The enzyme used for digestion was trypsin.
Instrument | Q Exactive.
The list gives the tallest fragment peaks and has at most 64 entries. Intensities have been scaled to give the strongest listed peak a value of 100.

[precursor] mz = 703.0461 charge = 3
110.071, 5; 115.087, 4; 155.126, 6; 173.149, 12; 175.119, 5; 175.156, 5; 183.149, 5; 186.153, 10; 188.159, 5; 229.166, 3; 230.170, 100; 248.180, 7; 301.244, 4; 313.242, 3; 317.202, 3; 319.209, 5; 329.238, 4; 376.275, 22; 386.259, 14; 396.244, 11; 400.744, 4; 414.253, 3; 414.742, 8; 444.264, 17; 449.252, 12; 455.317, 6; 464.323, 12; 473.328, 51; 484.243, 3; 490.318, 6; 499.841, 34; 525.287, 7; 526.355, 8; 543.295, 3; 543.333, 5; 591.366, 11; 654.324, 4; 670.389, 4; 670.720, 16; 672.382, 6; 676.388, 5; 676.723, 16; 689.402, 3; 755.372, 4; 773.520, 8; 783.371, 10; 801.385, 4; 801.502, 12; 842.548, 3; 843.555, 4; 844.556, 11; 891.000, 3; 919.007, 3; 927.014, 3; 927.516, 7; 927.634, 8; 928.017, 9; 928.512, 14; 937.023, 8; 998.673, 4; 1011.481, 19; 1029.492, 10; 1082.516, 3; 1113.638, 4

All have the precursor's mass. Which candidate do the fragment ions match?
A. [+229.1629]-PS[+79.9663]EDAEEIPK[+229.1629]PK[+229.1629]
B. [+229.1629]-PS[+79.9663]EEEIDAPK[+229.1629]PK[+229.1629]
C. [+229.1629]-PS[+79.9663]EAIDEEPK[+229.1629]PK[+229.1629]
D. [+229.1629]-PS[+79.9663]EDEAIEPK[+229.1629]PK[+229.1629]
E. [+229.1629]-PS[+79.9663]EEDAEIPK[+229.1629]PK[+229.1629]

Selected: B, [+229.1629]-PS[+79.9663]EEEIDAPK[+229.1629]PK[+229.1629]. Per candidate, the matched b and y ions number 4 for A, 6 for B, 4 for C, 4 for D and 4 for E.

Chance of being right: 99%
Fragment annotation: 230.170 [cleaved tag], 376.275 [y1], 396.244 [b2-H3PO4], 455.317 [y2-H2O], 464.323 [y4++], 473.328 [y2], 499.841 [y5++], 525.287 [b3-H3PO4], 526.355 [int. APK[+229.1629]], 654.324 [b4-H3PO4], 670.389 [prec-H3PO4+++], 783.371 [b5-H3PO4], 927.634 [y4], 998.673 [y5], 1011.481 [b7-H3PO4], 1082.516 [b8-H3PO4]